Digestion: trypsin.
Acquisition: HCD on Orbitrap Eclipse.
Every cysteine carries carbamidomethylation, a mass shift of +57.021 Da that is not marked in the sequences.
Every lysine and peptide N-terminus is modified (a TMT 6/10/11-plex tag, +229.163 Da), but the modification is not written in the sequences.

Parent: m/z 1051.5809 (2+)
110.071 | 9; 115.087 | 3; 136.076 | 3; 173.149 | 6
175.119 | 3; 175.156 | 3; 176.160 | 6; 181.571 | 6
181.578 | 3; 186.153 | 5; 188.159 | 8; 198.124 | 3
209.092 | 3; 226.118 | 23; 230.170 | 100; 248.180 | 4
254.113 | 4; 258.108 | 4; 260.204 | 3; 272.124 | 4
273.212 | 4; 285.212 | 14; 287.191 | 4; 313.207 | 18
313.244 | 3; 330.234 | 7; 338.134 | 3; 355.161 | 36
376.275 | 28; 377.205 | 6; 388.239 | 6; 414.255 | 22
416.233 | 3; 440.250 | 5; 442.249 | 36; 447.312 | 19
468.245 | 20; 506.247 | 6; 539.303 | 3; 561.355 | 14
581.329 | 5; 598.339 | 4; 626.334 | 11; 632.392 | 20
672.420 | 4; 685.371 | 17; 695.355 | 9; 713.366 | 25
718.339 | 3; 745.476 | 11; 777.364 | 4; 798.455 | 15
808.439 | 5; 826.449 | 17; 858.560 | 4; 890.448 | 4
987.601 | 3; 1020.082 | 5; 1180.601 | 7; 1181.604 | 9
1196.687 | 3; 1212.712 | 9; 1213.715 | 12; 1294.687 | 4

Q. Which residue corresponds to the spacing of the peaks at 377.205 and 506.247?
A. That is a gap of 129.042, so it matches glutamate (E) (residue mass 129.043).

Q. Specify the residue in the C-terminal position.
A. Lysine [K].

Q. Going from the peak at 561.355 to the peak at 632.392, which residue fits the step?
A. The distance between the peaks is 71.037, which fits the residue mass of alanine (A), 71.037.

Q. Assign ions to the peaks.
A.
mz,ion
230.170,cleaved tag
442.249,b2-CH4SO+
376.275,y1+
713.366,b5-CH4SO+
632.392,y4+
447.312,y2+
826.449,b6-CH4SO+
561.355,y3+
1213.715,y9+ isotope
745.476,y5+
626.334,b4-CH4SO+
1181.604,b9-CH4SO+ isotope
1212.712,y9+
1180.601,b9-CH4SO+
377.205,b1+
506.247,b2+
777.364,b5+
890.448,b6+
858.560,y6+
987.601,y7+
539.303,b3-CH4SO+

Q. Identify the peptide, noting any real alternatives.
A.
1) M[Oxidation]EPSSLPQEIIANAK - 0.99

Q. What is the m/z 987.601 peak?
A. The ion observed at m/z 987.601 is y7+. It represents the last 7 residues (EIIANAK), charge 1+.

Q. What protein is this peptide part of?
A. Voltage-dependent R-type calcium channel subunit alpha-1E (Cacna1e, Q61290), residues 1905 to 1919.

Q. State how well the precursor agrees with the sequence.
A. By calculation the m/z is 1051.5820, which means an error of -1.1 ppm.